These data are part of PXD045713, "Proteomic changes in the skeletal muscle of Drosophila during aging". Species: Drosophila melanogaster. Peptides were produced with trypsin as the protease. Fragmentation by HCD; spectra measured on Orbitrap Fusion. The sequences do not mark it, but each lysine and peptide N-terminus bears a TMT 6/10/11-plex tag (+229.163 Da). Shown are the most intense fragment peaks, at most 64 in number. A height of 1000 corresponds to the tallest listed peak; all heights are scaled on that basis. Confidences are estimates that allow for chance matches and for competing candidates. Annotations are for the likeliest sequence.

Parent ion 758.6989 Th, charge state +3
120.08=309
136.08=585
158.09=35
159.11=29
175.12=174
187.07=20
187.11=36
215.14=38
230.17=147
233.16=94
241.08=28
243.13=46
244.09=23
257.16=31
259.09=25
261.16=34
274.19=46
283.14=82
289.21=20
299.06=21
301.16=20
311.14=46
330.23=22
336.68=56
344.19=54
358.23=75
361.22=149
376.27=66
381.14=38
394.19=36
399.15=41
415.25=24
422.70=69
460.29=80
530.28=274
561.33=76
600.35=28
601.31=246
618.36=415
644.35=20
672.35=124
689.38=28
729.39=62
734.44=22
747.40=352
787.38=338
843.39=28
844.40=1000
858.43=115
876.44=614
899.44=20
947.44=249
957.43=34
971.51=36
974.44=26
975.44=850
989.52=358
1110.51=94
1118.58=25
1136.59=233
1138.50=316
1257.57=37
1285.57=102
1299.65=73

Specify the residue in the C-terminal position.
The residue is arginine (R).

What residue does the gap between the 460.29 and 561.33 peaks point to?
The two peaks differ by 101.04; this matches threonine (T), residue mass 101.05.

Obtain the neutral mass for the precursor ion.
2273.075 Da, calculated as (m/z − 1.00728) × 3.

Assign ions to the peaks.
{"175.12": "y1", "274.19": "y2", "361.22": "y3", "460.29": "y4", "561.33": "y5", "618.36": "y6", "747.40": "y7", "876.44": "y8", "989.52": "y9", "1136.59": "y10", "1299.65": "y11", "358.23": "b1", "415.25": "b2", "530.28": "b3", "601.31": "b4", "672.35": "b5", "787.38": "b6", "844.40": "b7", "975.44": "b8", "1138.50": "b9", "1285.57": "b10", "158.09": "y1-NH3", "257.16": "y2-NH3", "344.19": "y3-NH3", "600.35": "y6-H2O", "729.39": "y7-H2O", "858.43": "y8-H2O", "971.51": "y9-H2O", "1118.58": "y10-H2O", "957.43": "b8-H2O", "330.23": "a1", "644.35": "a5", "947.44": "a8", "1110.51": "a9", "1257.57": "a10", "159.11": "int VS-CO", "187.07": "int DA", "187.11": "int VS", "215.14": "int IE-CO", "233.16": "int FI-CO", "241.08": "int EE-H2O", "243.13": "int IE", "244.09": "int GDA", "259.09": "int EE", "261.16": "int FI", "283.14": "int YF-CO", "311.14": "int YF", "120.08": "immonium F", "136.08": "immonium Y", "230.17": "whole tag"}

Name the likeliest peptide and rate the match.
QGDAADGMYFIEEGTVSVR
Match probability: 0.99

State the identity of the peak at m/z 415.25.
The annotation at m/z 415.25 is b2, which stands for the first 2 residues (QG), charge 1+.

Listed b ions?
b1, b2, b3, b4, b5, b6, b7, b8, b9 and b10.

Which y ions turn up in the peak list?
y1, y2, y3, y4, y5, y6, y7, y8, y9, y10 and y11.

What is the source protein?
cAMP-dependent protein kinase type II regulatory subunit (Pka-R2, P81900), residues 272 to 290.